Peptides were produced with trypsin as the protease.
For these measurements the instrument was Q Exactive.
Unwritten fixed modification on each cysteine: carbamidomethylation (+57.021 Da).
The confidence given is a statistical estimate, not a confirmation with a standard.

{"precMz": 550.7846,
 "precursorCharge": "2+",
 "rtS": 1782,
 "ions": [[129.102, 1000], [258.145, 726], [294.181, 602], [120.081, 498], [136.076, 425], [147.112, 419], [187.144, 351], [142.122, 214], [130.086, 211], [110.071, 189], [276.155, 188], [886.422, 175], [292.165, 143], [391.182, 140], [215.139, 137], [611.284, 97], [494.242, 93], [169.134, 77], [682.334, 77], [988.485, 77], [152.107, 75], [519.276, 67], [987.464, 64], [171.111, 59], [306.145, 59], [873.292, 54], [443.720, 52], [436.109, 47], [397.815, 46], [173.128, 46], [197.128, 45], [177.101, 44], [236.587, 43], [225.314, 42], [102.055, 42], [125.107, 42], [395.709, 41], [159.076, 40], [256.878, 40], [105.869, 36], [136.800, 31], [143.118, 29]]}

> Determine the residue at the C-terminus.
K, that is, lysine.

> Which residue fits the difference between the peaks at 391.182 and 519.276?
The distance between the peaks is 128.094, which fits the residue mass of lysine (K), 128.095.

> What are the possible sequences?
LTGFYKDEK (confidence 0.99)

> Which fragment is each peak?
y(1) +K 147.112
y(2) +E 276.155
y(3) +D 391.182
y(4) +K 519.276
y(5) +Y 682.334
y(7) +GF 886.422
y(7) 2+ 443.720
y(8) 2+ +T 494.242
b(2) +LT 215.139
y(1)-H2O 129.102
y(1)-NH3 130.086
y(2)-H2O 258.145
b(2)-H2O 197.128
a(2) 187.144
internal-TG 159.076
internal-YK 292.165
internal-TGF 306.145
immonium E 102.055
immonium F 120.081
immonium Y 136.076

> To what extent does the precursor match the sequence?
Theoretical m/z = 550.7848, thus error = -0.3 ppm.

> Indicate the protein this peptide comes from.
Adenine phosphoribosyltransferase (apt, A0AA87NUG6, Treponema medium), residues 43 to 51.